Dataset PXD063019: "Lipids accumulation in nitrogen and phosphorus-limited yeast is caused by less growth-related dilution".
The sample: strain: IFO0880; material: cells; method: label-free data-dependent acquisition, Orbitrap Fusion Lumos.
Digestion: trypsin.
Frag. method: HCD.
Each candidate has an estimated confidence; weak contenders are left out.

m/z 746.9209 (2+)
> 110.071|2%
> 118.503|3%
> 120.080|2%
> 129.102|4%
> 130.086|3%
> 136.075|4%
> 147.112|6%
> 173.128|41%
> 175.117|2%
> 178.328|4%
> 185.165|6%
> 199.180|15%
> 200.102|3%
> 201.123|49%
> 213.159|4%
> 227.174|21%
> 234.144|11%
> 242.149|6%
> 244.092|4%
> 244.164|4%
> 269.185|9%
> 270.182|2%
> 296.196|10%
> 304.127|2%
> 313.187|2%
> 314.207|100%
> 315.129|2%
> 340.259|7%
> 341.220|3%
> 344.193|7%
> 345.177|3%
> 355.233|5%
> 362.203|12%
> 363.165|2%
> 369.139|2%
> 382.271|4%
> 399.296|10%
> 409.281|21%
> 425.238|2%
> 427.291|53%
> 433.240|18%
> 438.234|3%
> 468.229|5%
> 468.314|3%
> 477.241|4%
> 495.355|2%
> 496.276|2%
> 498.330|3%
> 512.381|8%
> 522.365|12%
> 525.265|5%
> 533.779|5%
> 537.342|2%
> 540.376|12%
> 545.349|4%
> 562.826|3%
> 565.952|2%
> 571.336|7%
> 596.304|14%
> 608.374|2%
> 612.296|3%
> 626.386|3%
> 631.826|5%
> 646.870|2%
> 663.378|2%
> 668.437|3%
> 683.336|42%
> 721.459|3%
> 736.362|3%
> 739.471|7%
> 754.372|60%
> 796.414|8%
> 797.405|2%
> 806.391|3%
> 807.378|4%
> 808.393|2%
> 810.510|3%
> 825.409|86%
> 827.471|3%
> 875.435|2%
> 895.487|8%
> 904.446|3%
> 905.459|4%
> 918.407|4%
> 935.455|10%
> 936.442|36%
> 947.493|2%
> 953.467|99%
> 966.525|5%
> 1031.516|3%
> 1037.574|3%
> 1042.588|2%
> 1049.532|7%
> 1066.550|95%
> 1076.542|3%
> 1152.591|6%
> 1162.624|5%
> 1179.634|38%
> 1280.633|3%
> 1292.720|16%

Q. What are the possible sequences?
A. {"SILLLQAASYAQSK": "99%"}

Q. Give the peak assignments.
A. 129.102 y1-H2O; 130.086 y1-NH3; 136.075 imm Y; 147.112 y1; 173.128 a2; 199.180 internal IL-CO; 200.102 internal QA; 201.123 b2; 227.174 internal IL; 234.144 y2; 242.149 internal LQ; 296.196 b3-H2O; 313.187 internal LQA; 314.207 b3; 340.259 internal ILL; 344.193 y3-H2O; 345.177 y3-NH3; 355.233 internal LLQ; 362.203 y3; 363.165 internal YAQ; 399.296 a4; 409.281 b4-H2O; 427.291 b4; 433.240 y4; 468.229 y9-H2O^2; 468.314 internal LLLQ; 477.241 y9^2; 512.381 a5; 522.365 b5-H2O; 525.265 y10-NH3^2; 533.779 y10^2; 540.376 b5; 596.304 y5; 668.437 b6; 683.336 y6; 721.459 b7-H2O; 736.362 y7-H2O; 739.471 b7; 754.372 y7; 810.510 b8; 825.409 y8; 935.455 y9-H2O; 936.442 y9-NH3; 953.467 y9; 1042.588 b10-H2O; 1049.532 y10-NH3; 1066.550 y10; 1179.634 y11; 1292.720 y12

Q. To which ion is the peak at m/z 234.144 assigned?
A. The ion y2 gives the peak at m/z 234.144; it corresponds to the last 2 residues (SK), charge 1+.

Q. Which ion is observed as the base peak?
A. m/z 314.207 is b3: the first 3 residues (SIL), charge 1+.

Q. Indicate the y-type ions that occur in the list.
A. y1, y2, y3, y4, y5, y6, y7, y8, y9, y10, y11 and y12.

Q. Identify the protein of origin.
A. Small ribosomal subunit protein mS29 (AAT19DRAFT_16410, A0A2T0A3E7, Rhodotorula toruloides), residues 163 to 176 (not unique: other genes encoding it, 2).